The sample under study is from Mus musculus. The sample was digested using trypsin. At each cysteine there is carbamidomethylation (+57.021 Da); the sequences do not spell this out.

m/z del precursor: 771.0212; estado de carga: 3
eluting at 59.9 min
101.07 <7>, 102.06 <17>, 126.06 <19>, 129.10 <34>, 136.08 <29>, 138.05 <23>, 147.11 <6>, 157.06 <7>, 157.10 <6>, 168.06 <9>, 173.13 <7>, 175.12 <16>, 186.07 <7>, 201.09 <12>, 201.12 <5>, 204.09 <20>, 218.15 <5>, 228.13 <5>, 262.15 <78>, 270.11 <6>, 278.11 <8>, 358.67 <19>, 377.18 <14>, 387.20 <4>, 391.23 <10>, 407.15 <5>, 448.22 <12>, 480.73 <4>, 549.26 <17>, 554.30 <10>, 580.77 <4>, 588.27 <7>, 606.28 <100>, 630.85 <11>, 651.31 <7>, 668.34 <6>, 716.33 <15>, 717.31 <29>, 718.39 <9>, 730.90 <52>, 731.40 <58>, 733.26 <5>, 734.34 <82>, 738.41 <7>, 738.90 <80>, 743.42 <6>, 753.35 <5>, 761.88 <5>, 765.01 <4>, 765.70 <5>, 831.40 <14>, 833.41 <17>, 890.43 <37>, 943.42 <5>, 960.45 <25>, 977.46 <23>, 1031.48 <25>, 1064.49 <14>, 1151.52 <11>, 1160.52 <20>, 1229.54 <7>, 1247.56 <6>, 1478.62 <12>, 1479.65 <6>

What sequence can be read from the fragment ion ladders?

The precursor's neutral mass is 2310.042 Da, given m/z 771.0212 and charge 3+.

Series: y; read from: C-terminus; start: water plus a proton (19.018):
y1 175.12: +156.10 = R
y2 262.15: +87.03 = S
y3 377.18: +115.03 = D
y4 448.22: +71.04 = A
y5 549.26: +101.04 = T
y6 606.28: +57.02 = G
y7 734.34: +128.06 = Q
y8 833.41: +99.07 = V
y9 890.43: +57.02 = G
y10 977.46: +87.03 = S
y11 1064.49: +87.03 = S
y12 1151.52: +87.03 = S
Subtracting the last y ion from MH+: 1159.53 = residues left unassigned

b ions, from the N-terminus, starting at a proton (1.007):
b? 391.23: +390.22 = residues left unassigned
b? 554.30: +163.07 = Y
b? 668.34: +114.04 = N
b? 831.40: +163.06 = Y
b? 960.45: +129.05 = E
b? 1031.48: +71.03 = A
b? 1160.52: +129.04 = E
b? 1247.56: +87.04 = S

Sequence with mass gaps: {390.22}YNYEAESSSGVQGTADSR.

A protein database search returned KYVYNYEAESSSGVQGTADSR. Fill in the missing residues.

Gap 390.22 -> KYV (390.227)
Calculated mass 2310.040 Da; observed 2310.042 Da.

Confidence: confident
Labelled peaks:
mz,ion
101.07,immonium Q
102.06,immonium E
129.10,internal GV-CO
136.08,immonium Y
157.10,internal GV
175.12,y1
201.09,internal EA
228.13,internal VQ
262.15,y2
278.11,internal YN
358.67,y7-H2O²⁺
377.18,y3
391.23,b3
407.15,internal NYE
448.22,y4
480.73,b7²⁺
549.26,y5
554.30,b4
580.77,b9²⁺
588.27,y6-H2O
606.28,y6
651.31,b5-NH3
668.34,b5
716.33,y7-H2O
717.31,y7-NH3
734.34,y7
765.01,precursor-H2O³⁺
831.40,b6
833.41,y8
890.43,y9
943.42,b7-NH3
960.45,b7
977.46,y10
1031.48,b8
1064.49,y11
1151.52,y12
1160.52,b9
1229.54,b10-H2O
1247.56,b10
1478.62,b13